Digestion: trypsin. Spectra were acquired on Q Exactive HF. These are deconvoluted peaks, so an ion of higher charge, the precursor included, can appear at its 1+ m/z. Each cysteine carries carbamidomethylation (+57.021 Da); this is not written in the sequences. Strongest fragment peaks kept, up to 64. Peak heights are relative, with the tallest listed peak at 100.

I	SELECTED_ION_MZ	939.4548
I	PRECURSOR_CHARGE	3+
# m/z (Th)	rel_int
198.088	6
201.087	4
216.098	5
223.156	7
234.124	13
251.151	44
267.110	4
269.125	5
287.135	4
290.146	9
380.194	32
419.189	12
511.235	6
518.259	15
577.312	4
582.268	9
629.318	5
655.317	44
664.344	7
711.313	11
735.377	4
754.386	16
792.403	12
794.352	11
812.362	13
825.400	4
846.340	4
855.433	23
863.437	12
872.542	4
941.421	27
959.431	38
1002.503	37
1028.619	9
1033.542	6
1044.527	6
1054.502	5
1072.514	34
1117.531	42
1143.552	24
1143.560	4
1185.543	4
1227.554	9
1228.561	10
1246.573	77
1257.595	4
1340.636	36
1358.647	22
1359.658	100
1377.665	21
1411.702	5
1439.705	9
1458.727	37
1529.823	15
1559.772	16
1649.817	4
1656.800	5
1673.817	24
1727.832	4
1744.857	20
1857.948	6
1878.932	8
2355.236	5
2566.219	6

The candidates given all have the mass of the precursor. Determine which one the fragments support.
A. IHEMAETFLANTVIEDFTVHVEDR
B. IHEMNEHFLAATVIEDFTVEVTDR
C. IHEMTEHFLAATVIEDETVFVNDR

A fits best.

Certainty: 0.99
Ion assignments:
198.088 int. NT-H2O
201.087 int. AE
216.098 int. NT
223.156 a2
251.151 b2
267.110 int. HE
269.125 int. ANT-H2O
287.135 int. ANT
290.146 y2
380.194 b3
419.189 y3
511.235 b4
518.259 y4
582.268 b5
655.317 y5
711.313 b6
754.386 y6
794.352 b7-H2O
812.362 b7
855.433 y7
941.421 b8-H2O
959.431 b8
1002.503 y8
1044.527 y18-H2O²⁺
1054.502 b9-H2O
1072.514 b9
1117.531 y9
1143.552 b10
1228.561 y10-H2O
1246.573 y10
1257.595 b11
1340.636 b12-H2O
1358.647 b12
1359.658 y11
1439.705 b13-H2O
1458.727 y12
1559.772 y13
1656.800 y14-NH3
1673.817 y14
1727.832 y15-NH3
1744.857 y15
1857.948 y16
2566.219 y22